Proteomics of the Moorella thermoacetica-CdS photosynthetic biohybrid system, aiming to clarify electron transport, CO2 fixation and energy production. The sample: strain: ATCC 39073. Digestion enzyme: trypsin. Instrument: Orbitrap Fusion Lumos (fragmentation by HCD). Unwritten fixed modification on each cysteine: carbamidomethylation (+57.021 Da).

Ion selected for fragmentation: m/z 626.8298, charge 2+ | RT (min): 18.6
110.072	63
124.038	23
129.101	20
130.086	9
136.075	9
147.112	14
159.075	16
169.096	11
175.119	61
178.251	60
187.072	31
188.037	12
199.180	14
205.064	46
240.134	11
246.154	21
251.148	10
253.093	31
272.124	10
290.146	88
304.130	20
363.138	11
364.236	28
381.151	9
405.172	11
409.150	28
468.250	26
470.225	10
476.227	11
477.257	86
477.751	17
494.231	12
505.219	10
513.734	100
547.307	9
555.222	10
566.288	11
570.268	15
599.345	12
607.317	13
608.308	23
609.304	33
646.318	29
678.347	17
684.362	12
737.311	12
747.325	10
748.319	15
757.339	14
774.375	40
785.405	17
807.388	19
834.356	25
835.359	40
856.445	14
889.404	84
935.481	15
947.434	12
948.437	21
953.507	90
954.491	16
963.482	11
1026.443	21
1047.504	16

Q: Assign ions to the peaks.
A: {"y9": 953.507, "y9++": 477.257, "imm H": 110.072, "b2": 187.072, "b5": 468.250, "y1-H2O": 129.101, "y7": 785.405, "a2": 159.075, "y9-H2O": 935.481, "y8": 856.445, "y1": 147.112, "internal PATHSL": 607.317, "internal PATHS": 494.231, "y6": 684.362, "y5": 547.307, "y1-NH3": 130.086}

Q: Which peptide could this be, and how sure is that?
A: GEIPATHSLAEK 99%
Apparently also in the isolation window: GM[Oxidation]VISGTSPDDR [z=2] - y1 175.119, b2 205.064, y2 290.146, b3 304.130, y3 405.172, y7 747.325, y8 834.356, y9 947.434